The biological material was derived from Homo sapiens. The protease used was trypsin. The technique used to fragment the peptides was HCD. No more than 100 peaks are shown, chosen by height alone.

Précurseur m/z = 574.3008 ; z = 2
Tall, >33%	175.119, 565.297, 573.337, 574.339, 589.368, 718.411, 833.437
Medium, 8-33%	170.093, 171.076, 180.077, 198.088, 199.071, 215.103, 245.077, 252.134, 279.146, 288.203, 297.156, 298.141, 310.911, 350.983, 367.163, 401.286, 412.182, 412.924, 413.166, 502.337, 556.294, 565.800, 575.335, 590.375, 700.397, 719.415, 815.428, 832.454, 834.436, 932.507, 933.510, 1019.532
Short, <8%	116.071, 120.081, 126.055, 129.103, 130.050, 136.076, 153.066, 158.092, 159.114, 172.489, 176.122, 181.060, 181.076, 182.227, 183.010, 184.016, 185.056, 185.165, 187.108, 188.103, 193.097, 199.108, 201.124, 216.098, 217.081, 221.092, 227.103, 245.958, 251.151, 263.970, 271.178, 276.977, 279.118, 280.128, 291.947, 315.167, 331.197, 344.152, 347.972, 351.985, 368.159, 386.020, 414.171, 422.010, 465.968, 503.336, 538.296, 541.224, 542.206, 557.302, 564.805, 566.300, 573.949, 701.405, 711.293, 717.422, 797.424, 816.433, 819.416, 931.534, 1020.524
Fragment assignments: y1-NH3 (158.092), internal SV-CO (159.114), y1 (175.119), y1 M+1 (176.122), internal SV (187.108), a2 (188.103), b2-H2O (198.088), b2-NH3 (199.071), internal VD (215.103), b2 (216.098), internal Q[Deamidated]S (217.081), internal DQ[Deamidated] (245.077), y2-NH3 (271.178), y2 (288.203), b3-H2O (297.156), b3-NH3 (298.141), b3 (315.167), y3 (401.286), b4-H2O (412.182), b4-NH3 (413.166), b4-NH3 M+1 (414.171), y4 (502.337), y4 M+1 (503.336), b5-H2O (541.224), b5-NH3 (542.206), p-H2O 2+ (565.297), p-H2O 2+ M+1 (565.800), p-H2O 2+ M+2 (566.300), y5 (589.368), y5 M+1 (590.375), y6-H2O (700.397), y6-H2O M+1 (701.405), y6 (718.411), y6 M+1 (719.415), y7-H2O (815.428), y7-H2O M+1 (816.433), y7 (833.437), y7 M+1 (834.436), y8 (932.507), y8 M+1 (933.510), y9 (1019.532)
Best hit: QSVDQ[Deamidated]STLLR (0.99)
Modified residues: deamidation on Q5; Calculated monoisotopic mass: 1146.5881 Da; Error: -0.9 ppm; Matched intensity: 61%; Observed mass: 1146.587 Da